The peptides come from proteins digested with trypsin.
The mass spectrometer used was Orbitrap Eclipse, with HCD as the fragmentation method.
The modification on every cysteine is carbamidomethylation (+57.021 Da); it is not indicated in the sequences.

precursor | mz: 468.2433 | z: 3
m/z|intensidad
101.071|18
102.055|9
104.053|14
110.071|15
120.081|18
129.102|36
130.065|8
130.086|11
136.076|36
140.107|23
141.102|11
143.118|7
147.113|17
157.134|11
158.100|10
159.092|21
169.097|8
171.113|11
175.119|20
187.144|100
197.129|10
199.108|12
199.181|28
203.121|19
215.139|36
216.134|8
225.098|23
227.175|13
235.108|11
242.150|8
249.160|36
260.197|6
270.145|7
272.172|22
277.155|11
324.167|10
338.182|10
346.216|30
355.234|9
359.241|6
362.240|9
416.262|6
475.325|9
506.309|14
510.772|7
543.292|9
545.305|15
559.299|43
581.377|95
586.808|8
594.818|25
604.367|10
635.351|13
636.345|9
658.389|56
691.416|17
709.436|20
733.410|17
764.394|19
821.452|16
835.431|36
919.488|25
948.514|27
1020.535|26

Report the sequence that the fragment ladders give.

For the precursor at m/z 468.2433 in charge state 3+, the neutral mass is 1401.708 Da.

y ions read from the C-terminal end; the starting point is water plus a proton (19.018):
y1 175.119: +156.101 = R
y(n) 359.241: +184.122 = possibly A + L/I
y(n) 506.309: +147.068 = F
y(n) 635.351: +129.042 = E
y(n) 764.394: +129.043 = E
y(n) 835.431: +71.037 = A
y(n) 948.514: +113.083 = L/I
From the last y ion up to MH+: 454.20 = a stretch of undetermined residues

From these steps alone: <454.20>LAEEF<184.122>R. L is written for L/I.

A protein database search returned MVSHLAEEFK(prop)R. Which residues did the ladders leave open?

MVSH accounts for the 454.20 gap (calc. 454.200).
K(prop) accounts for the 184.122 gap (calc. 184.121).
Calculated mass 1401.707 Da; observed 1401.708 Da.

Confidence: probable, 90%
Labelled peaks: 102.055 [imm. E], 104.053 [imm. M], 110.071 [imm. H], 120.081 [imm. F], 175.119 [y1], 203.121 [a2], 359.241 [y2], 506.309 [y3], 543.292 [y8++], 586.808 [y9++], 635.351 [y4], 636.345 [y10++], 764.394 [y5], 835.431 [y6], 948.514 [y7]